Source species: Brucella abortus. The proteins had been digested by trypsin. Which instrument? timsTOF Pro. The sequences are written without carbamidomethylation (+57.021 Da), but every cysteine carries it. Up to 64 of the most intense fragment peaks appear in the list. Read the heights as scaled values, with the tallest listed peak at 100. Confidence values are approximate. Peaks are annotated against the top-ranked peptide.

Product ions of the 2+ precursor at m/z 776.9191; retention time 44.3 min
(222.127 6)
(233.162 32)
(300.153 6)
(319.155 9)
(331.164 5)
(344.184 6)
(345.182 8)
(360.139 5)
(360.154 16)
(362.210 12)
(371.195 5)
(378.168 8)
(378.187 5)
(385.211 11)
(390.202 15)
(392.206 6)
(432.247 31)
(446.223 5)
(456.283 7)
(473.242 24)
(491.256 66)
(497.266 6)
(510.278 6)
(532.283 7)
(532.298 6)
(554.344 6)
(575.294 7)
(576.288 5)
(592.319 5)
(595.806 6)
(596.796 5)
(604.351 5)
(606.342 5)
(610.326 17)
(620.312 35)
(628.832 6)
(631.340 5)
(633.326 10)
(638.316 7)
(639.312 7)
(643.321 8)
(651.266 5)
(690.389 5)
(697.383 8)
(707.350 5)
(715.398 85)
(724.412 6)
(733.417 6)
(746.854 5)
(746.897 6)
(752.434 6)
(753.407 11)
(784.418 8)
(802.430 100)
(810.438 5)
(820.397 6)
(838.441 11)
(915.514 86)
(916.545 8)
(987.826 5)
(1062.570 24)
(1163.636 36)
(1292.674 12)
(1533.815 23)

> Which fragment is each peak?
233.162: a2
319.155: y3
344.184: int(IET)
360.154: int(ETF-H2O)
362.210: a3
371.195: int(SPSV)
378.168: int(ETF)
385.211: int(LSPS)
390.202: b3
432.247: y4
473.242: b4-H2O
491.256: b4
610.326: a5
620.312: b5-H2O
638.316: b5
697.383: y7-H2O
715.398: y7
784.418: y8-H2O
802.430: y8
810.438: a7
838.441: b7
915.514: y9
1062.570: y10
1163.636: y11
1292.674: y12

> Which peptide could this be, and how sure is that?
FIETFLSPSVLDGK, 0.99